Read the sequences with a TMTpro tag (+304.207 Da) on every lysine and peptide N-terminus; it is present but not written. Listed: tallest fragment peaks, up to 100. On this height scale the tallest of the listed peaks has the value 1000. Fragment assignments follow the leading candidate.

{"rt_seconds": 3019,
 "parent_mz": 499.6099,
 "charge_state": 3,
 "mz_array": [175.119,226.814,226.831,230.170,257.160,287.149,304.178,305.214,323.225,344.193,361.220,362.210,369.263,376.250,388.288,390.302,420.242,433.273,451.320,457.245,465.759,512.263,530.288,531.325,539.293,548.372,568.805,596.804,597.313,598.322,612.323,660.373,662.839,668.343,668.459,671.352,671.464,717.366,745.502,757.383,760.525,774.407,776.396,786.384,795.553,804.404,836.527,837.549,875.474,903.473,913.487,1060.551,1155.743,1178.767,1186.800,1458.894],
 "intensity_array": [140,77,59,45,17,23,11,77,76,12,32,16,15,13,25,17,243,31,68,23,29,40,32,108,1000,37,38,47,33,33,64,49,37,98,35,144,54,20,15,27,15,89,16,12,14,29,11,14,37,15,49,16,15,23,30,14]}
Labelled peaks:
y1 175.119
y2-17 257.160
FR internal 304.178
intact tag 305.214
y3-17 344.193
y3 361.220
b3^2 362.210
b1 420.242
y8-17^2 457.245
y8^2 465.759
b6^2 512.263
y9-18^2 530.288
y5 531.325
y9^2 539.293
b7^2 568.805
b8^2 612.323
y6 660.373
y7-17 757.383
y7 774.407
y8-17 913.487
y9-17 1060.551
Suggested sequence: N[+0.9840]FRNEGISVR
Conf.: 0.99
Other possibilities: none in contention
Elemental formula: C58[13C]7H106N18[15N]2O20; Calculated monoisotopic mass: 1495.8068 Da; Precursor mass error: +0.7 ppm; Precursor neutral mass: 1495.808 Da; Order not shown by the fragments: none

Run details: Proteins were proteolysed with trypsin. Instrument used: Orbitrap Fusion Lumos.